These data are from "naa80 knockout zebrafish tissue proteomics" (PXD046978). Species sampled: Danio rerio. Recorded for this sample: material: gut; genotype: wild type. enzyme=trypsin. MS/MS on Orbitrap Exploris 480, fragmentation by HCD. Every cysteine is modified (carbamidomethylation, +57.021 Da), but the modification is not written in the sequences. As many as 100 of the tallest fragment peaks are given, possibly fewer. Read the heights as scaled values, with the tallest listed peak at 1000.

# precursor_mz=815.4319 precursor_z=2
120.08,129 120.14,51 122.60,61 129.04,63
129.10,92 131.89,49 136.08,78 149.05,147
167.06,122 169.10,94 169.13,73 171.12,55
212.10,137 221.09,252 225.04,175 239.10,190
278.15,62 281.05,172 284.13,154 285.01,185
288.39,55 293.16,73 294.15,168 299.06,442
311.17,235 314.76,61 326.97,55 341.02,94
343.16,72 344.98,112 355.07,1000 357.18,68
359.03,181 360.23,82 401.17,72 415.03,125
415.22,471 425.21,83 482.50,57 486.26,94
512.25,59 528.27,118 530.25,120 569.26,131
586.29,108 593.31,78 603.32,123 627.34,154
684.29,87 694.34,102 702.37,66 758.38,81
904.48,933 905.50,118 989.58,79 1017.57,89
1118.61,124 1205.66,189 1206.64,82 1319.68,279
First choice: NPVNSTIPITSEVMK
Match confidence: 99%
Calculated mass: 1628.8444 Da
Precursor mass error: +3.0 ppm
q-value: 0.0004
Source protein: Malate dehydrogenase (mdh2, Q7T334)
Position in protein: 141-155
Protein's organism: Danio rerio
Observed mass: 1628.849 Da
Residues the ladder does not order: N1-P2, P8-I9, T10-V13, M14-K15
Peak assignments: y2 +MK (278.15), y6 (694.34), y8 +PI (904.48), y9 +I (1017.57), y10 +T (1118.61), y11 +S (1205.66), y11(2+) (603.32), y12 +N (1319.68), b2 +NP (212.10), b3 +V (311.17), b4 +N (425.21), b5 +S (512.25), y1-H2O (129.10), b3-H2O (293.16), b3-NH3 (294.15)